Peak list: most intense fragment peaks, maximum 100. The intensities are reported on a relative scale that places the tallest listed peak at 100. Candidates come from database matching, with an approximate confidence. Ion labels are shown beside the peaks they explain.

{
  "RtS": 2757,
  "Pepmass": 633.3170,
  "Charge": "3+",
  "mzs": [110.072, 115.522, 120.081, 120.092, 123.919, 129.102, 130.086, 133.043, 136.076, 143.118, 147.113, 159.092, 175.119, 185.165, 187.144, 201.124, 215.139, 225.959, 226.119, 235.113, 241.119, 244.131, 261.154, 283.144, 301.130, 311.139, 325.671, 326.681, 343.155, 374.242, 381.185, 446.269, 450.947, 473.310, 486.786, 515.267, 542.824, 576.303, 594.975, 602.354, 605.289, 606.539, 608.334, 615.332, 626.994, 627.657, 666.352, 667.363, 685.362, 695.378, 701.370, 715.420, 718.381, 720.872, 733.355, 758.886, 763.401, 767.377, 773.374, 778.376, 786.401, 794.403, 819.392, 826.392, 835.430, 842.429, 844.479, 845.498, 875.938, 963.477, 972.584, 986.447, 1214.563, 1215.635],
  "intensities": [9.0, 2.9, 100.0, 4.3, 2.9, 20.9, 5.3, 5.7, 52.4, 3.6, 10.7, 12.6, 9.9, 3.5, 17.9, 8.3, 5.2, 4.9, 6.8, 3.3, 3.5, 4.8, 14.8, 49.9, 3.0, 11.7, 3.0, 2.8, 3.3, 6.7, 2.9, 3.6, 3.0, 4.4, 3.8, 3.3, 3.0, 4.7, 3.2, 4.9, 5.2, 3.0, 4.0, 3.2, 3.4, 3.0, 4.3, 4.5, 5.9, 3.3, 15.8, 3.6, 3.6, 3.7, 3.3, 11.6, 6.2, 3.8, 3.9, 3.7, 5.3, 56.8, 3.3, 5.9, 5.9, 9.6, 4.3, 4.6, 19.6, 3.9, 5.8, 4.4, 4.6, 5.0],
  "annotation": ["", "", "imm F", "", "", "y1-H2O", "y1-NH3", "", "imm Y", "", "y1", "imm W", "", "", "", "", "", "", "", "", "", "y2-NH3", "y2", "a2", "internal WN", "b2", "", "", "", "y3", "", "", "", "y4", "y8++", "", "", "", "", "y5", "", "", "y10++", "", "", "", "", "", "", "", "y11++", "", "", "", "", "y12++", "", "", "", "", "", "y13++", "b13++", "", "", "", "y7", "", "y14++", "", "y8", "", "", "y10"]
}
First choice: FYADWNEKEIEVLNK
Chance of being right: 99%
Mods: none; Calculated mass: 1896.9258 Da; Error: +1.8 ppm; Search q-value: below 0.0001

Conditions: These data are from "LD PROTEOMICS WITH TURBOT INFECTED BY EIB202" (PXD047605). The specimen is from Scophthalmus maximus. Sample conditions: material: liver lipid droplets; time: 48 hours post-injection; treatment: PBS injection (control). The peptides result from digestion with trypsin. These are HCD spectra acquired on Q Exactive HF.